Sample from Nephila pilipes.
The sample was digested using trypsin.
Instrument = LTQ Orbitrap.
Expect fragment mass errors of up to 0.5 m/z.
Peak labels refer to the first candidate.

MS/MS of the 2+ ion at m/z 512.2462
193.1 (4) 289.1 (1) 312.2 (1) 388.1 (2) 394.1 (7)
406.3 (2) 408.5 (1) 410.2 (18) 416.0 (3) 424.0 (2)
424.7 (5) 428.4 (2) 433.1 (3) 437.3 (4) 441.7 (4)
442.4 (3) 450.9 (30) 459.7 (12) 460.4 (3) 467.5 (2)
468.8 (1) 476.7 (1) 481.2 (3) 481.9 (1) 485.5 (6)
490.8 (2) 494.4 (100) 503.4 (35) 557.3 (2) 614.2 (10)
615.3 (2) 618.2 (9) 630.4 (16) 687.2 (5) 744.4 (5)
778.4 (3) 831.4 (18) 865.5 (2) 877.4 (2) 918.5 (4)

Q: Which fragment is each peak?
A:
m/z 193.1: y2 +SS
m/z 394.1: y5 +GGS
m/z 614.2: y7 +GY
m/z 410.2: b4
m/z 630.4: b6 +GY
m/z 687.2: b7 +G
m/z 744.4: b8 +G
m/z 831.4: b9 +S
m/z 918.5: b10 +S
m/z 459.7: b10 2+
m/z 450.9: b10-H2O 2+
m/z 503.4: precursor-H2O 2+
m/z 615.3: y7 isotope

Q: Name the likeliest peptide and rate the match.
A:
  RGPVGYGGSSS - 99%